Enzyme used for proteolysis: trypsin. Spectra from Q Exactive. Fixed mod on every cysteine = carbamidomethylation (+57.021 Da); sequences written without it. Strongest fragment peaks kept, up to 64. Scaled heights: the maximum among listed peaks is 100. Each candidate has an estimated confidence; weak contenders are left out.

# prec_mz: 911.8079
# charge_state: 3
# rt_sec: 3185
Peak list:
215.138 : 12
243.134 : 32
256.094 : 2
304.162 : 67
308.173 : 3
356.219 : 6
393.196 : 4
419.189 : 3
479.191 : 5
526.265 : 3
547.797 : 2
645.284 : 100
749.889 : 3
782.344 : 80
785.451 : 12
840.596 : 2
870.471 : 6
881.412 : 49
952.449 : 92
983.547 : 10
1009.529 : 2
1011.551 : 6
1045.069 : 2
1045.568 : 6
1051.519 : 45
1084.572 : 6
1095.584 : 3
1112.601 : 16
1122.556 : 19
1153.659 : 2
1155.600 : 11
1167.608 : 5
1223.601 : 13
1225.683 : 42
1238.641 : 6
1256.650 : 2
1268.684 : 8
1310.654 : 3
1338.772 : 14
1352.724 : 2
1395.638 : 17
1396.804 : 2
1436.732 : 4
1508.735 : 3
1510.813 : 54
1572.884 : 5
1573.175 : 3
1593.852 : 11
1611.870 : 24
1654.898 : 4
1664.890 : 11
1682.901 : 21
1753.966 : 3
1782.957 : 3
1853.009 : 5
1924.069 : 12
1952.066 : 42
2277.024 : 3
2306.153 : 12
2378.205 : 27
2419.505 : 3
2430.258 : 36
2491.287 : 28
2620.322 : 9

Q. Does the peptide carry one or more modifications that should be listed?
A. No reportable modification.

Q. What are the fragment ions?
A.
304.162,y2+
419.189,y3+
645.284,y5+
782.344,y6+
881.412,y7+
952.449,y8+
1051.519,y9+
526.265,y9++
1122.556,y10+
1223.601,y11+
1395.638,y13+
1508.735,y14+
2378.205,y22+
2491.287,y23+
2620.322,y24+
1310.654,y24++
243.134,b2+
356.219,b3+
785.451,b7+
1011.551,b9+
1112.601,b10+
1225.683,b11+
1338.772,b12+
1510.813,b14+
1611.870,b15+
1682.901,b16+
1853.009,b18+
1952.066,b19+
1045.069,b20++
2430.258,b23+
547.797,b10-H2O++
1593.852,b15-H2O+
1664.890,b16-H2O+
215.138,a2+
1654.898,a16+
1924.069,a19+
308.173,internal AVH
479.191,internal HPED

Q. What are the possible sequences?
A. IEIATTRPETLLGDTAVAVHPEDER
Confidence: very strong

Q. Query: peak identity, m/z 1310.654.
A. The ion y24++ gives the peak at m/z 1310.654; it corresponds to the last 24 residues (EIATTRPETLLGDTAVAVHPEDER), charge 2+.

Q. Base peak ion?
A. The peak at m/z 645.284 is y5+: the last 5 residues (PEDER), charge 1+.

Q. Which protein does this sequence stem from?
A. Valine--tRNA ligase (valS, A0A0B7H1N8, Treponema phagedenis), residues 226 to 250.